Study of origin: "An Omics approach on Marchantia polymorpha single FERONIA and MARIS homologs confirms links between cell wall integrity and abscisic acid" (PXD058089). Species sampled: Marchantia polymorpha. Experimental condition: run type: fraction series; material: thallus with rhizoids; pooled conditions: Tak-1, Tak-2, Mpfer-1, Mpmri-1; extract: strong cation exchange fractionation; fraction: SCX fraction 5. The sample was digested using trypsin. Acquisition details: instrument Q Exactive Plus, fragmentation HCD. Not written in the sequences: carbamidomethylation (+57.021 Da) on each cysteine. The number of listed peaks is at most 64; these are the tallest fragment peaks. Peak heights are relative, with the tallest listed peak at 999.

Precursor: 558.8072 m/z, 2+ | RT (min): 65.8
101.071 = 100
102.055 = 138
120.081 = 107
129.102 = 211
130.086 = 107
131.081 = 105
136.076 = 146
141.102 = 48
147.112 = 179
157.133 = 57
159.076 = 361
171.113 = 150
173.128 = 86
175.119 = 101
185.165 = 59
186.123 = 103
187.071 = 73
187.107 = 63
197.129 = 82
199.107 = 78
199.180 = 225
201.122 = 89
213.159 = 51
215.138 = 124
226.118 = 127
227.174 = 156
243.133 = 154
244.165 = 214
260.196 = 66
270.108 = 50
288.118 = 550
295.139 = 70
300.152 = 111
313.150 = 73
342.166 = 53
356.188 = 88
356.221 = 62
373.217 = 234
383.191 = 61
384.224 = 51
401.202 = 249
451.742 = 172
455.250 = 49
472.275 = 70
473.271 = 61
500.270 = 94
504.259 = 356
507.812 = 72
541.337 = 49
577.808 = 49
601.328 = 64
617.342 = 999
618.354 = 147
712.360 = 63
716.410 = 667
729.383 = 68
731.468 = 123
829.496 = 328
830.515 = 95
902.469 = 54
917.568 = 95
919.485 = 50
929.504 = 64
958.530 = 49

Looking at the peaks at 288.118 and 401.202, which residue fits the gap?
With a residue mass of 113.084, leucine or isoleucine (L/I) matches the gap of 113.084.

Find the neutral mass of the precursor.
Neutral mass = 2 × (m/z − 1.00728) = 1115.600 Da.

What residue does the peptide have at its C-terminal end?
Arginine (R).

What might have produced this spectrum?
TGELVIMPTR
Reliability: 99%

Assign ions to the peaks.
617.34 y5, 716.41 y6, 288.12 b3, 159.08 b2, 504.26 y4, 829.50 y7, 401.20 b4, 373.22 y3, 243.13 EL internal, 171.11 PT-CO internal, 102.06 immonium E, 215.14 EL-CO internal, 300.15 GEL internal, 131.08 a2, 175.12 y1, 500.27 b5, 356.19 y3-NH3, 199.11 PT internal, 187.07 GE internal, 472.28 a5, 383.19 b4-H2O, 185.17 LV-CO internal, 213.16 LV internal, 270.11 b3-H2O, 958.53 y8

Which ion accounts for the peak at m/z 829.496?
That's y7 at m/z 829.496, in other words the last 7 residues (LVIMPTR), charge 1+.

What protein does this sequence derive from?
Protein kinase domain-containing protein (Mp_4g16690, A0AAF6BAL1), residues 502 to 511.

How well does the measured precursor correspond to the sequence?
The error is -0.9 ppm relative to the theoretical m/z of 558.8077.